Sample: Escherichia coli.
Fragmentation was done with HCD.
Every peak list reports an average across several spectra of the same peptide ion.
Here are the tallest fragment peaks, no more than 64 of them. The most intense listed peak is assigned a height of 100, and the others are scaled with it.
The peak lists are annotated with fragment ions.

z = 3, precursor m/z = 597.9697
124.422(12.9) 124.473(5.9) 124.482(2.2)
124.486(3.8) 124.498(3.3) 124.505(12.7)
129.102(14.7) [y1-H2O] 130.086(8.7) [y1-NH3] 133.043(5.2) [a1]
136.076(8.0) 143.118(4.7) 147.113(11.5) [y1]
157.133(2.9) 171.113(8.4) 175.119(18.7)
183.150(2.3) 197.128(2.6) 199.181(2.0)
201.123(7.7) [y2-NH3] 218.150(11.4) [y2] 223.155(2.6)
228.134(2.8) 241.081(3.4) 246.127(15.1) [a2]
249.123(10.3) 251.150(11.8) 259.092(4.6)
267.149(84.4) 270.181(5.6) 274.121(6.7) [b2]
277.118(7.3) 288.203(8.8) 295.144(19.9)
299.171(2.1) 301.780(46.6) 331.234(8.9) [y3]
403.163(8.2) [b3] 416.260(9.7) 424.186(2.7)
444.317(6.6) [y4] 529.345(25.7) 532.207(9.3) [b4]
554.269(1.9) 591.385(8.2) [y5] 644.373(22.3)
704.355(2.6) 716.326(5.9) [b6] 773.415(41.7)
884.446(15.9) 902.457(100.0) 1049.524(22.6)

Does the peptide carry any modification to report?
Yes, this peptide carries carbamidomethylation on C1.

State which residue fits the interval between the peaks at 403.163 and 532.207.
That is a gap of 129.044, so it matches glutamate (E) (residue mass 129.043).

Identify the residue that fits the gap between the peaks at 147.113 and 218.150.
The step is 71.037; alanine (A) has residue mass 71.037 and matches it.

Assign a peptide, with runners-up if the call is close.
* C(+57.02)LEELAAGNNEFLLAK (99%)

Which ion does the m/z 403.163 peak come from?
m/z 403.163 is labelled b3, which refers to the first 3 residues (CLE), charge 1+.

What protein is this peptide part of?
5'-deoxynucleotidase YfbR (yfbR, P76491), residues 145 to 160.

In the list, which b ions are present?
b2, b3, b4 and b6.

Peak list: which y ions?
y1, y2, y3, y4 and y5.